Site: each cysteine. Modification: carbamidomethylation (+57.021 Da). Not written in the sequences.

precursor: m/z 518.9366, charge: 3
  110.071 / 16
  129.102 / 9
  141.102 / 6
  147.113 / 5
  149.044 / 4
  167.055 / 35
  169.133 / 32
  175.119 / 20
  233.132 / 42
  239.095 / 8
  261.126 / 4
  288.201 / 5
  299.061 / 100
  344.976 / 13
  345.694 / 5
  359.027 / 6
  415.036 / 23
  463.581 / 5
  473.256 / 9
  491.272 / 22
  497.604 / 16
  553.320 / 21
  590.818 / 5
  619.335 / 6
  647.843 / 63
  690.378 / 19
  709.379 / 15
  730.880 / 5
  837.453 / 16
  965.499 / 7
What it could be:
1) M(+15.99)ISK(+114.04)QFHHQLR	confident, 99%
Mods: oxidation on M1 and a diglycine remnant of ubiquitin on K4; Calculated monoisotopic mass: 1553.7885 Da; Explained intensity: 43%; Bonds covered: 7 of 10; Residues the ladder does not order: M1-I2, S3-K4, H8-Q9
Interpreted peaks:
647.843	y9++
233.132	a2
553.320	y4
175.119	y1
690.378	y5
497.604	prec-CH4SO+++
110.071	immonium H
837.453	y6
965.499	y7
345.694	y5++
288.201	y2
261.126	b2

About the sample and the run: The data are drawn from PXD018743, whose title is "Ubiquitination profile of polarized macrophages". Biological source: Mus musculus. Sample conditions: material: macrophages; treatment: lipopolysaccharide; extract: K-ε-GG ubiquitin remnant peptide enrichment. The proteins had been digested by trypsin. Instrument: Q Exactive; fragmentation: HCD.